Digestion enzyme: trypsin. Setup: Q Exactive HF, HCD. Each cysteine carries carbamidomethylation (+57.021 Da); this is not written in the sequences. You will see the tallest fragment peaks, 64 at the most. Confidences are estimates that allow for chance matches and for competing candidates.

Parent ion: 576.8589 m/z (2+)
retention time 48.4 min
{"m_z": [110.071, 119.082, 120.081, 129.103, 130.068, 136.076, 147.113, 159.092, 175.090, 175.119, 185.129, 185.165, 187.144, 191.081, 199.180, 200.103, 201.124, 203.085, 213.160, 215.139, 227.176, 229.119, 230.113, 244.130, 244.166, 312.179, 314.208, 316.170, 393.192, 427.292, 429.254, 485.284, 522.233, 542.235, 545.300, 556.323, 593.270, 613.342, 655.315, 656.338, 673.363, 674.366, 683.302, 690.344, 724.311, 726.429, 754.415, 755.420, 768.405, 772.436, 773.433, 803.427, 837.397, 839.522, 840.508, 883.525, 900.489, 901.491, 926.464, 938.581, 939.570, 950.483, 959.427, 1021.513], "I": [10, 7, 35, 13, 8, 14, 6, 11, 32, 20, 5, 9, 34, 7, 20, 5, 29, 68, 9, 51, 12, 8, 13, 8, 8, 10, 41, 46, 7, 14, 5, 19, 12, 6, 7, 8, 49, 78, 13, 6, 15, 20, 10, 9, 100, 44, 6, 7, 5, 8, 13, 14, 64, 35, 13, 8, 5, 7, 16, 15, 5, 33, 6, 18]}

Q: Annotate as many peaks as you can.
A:
- 175.119: y1+
- 485.284: y5+
- 556.323: y6+
- 613.342: y7+
- 726.429: y8+
- 938.581: y10+
- 215.139: b2+
- 314.208: b3+
- 427.292: b4+
- 187.144: a2+

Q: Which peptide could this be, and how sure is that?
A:
1. TLVLIGAPGVGR: very high, 99%
Likely co-fragmented peptide: MALLMAEMSR (2+), giving b2+ 203.085, b3+ 316.170, y3+ 393.192, b4+ 429.254, y4+ 522.233, y5+ 593.270, y6+ 724.311, y7+ 837.397, y8+ 950.483, y9+ 1021.513